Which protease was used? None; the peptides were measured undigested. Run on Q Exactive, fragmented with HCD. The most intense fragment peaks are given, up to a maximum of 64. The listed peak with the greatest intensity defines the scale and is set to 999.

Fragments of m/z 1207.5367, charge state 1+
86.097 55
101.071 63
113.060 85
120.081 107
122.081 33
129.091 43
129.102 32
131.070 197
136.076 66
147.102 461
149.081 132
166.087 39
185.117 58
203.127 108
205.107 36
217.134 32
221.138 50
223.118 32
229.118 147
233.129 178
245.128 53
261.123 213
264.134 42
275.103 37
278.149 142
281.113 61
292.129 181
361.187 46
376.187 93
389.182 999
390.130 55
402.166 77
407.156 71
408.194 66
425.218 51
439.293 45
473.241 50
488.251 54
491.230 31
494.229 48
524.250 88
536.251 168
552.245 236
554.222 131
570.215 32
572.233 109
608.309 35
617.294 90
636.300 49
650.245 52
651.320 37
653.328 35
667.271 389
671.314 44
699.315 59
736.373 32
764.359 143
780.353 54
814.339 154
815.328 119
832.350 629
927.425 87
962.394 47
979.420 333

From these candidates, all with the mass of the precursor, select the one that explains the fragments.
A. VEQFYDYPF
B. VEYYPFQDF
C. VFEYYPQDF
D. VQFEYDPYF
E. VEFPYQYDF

Choose E, VEFPYQYDF.

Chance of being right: 0.99
Identified fragments:
m/z 101.071: imm Q
m/z 120.081: imm F
m/z 136.076: imm Y
m/z 166.087: y1
m/z 229.118: b2
m/z 281.113: y2
m/z 376.187: b3
m/z 389.182: PYQ internal
m/z 407.156: QYD internal
m/z 408.194: FPY internal
m/z 473.241: b4
m/z 536.251: FPYQ internal
m/z 552.245: PYQY internal
m/z 554.222: y4-H2O
m/z 570.215: YQYD internal
m/z 572.233: y4
m/z 608.309: a5
m/z 636.300: b5
m/z 667.271: PYQYD internal
m/z 764.359: b6
m/z 814.339: y6-H2O
m/z 815.328: y6-NH3
m/z 832.350: y6
m/z 927.425: b7
m/z 962.394: y7-NH3
m/z 979.420: y7